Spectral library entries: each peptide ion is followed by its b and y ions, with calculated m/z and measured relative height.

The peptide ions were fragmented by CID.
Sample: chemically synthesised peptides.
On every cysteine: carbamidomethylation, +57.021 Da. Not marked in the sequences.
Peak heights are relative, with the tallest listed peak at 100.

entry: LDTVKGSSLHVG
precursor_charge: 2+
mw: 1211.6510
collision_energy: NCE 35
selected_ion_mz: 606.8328
mass: [229.118, 312.167, 330.166, 392.719, 425.251, 429.234, 442.253, 492.777, 512.283, 519.783, 550.291, 557.329, 569.317, 599.315, 656.336, 701.383, 784.431, 788.415, 883.500, 901.499, 984.547, 1038.558]
abundance: [2, 7, 4, 2, 1, 3, 1, 23, 3, 100, 6, 2, 40, 2, 16, 2, 11, 2, 5, 17, 2, 4]
ann: ["b2", "y3", "b3", "y8++", "y4", "b4", "y9++", "y10++", "y5", "b10++", "y11++", "b5", "b11++", "y6", "y7", "b7", "y8", "b8", "y9", "b9", "y10", "b10"]

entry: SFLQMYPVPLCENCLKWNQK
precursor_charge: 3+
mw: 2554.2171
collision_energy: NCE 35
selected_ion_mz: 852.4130
mass: [348.192, 476.250, 607.291, 610.298, 746.855, 770.354, 795.382, 816.473, 844.916, 893.442, 966.475, 974.974, 976.503, 1040.494, 1104.524, 1161.066]
abundance: [4, 3, 12, 2, 3, 18, 14, 2, 13, 100, 2, 66, 37, 46, 18, 8]
ann: ["b3", "b4", "b5", "y9++", "y11++", "b6", "y12++", "y6", "y13++", "y14++", "b8", "y15++", "y7", "y16++", "y17++", "y18++"]

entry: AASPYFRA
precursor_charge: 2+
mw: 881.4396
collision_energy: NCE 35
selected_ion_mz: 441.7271
mass: [143.081, 230.114, 246.156, 278.648, 327.166, 370.690, 393.224, 397.203, 406.208, 490.230, 556.288, 637.298, 653.341, 740.373]
abundance: [5, 18, 2, 2, 27, 100, 41, 8, 5, 2, 5, 7, 40, 17]
ann: ["b2", "b3", "y2", "y4++", "b4", "y6++", "y3", "b7++", "y7++", "b5", "y4", "b6", "y5", "y6"]

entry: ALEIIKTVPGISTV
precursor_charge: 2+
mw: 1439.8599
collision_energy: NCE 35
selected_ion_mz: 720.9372
mass: [219.134, 306.166, 314.171, 427.255, 476.271, 540.339, 564.355, 568.358, 573.324, 611.874, 628.877, 662.398, 668.434, 672.393, 685.419, 769.482, 773.440, 868.550, 901.535, 965.603, 1014.619, 1022.624, 1127.703, 1135.708, 1222.741]
abundance: [1, 11, 1, 4, 2, 9, 2, 12, 100, 6, 2, 3, 14, 6, 3, 4, 5, 81, 8, 2, 4, 2, 2, 42, 4]
ann: ["y2", "y3", "b3", "b4", "y5", "b5", "y11++", "b11++", "y6", "b12++", "y12++", "b13++", "b6", "y7", "y13++", "b7", "y8", "b8", "y9", "b9", "y10", "b10", "y11", "b11", "b12"]

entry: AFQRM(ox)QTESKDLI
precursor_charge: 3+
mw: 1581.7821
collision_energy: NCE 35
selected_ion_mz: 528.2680
mass: [219.113, 245.186, 325.658, 347.171, 389.687, 403.219, 440.211, 467.248, 488.308, 503.272, 504.732, 548.248, 575.340, 612.296, 618.816, 650.308, 669.809, 682.846, 704.383, 726.351, 756.380, 778.366, 805.430, 1008.457]
abundance: [10, 1, 1, 3, 7, 3, 22, 2, 2, 3, 20, 1, 16, 2, 22, 4, 11, 100, 18, 87, 2, 3, 8, 1]
ann: ["b2", "y2", "b5++", "b3", "b6++", "y7++", "b7++", "y8++", "y4", "b4", "b8++", "b9++", "y5", "b10++", "y10++", "b5", "b11++", "y11++", "y6", "b12++", "y12++", "b6", "y7", "b8"]

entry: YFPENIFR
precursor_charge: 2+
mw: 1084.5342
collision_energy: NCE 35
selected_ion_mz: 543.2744
mass: [311.139, 322.187, 388.208, 461.743, 549.314, 775.410]
abundance: [32, 1, 87, 2, 2, 100]
ann: ["b2", "y2", "y6++", "y7++", "y4", "y6"]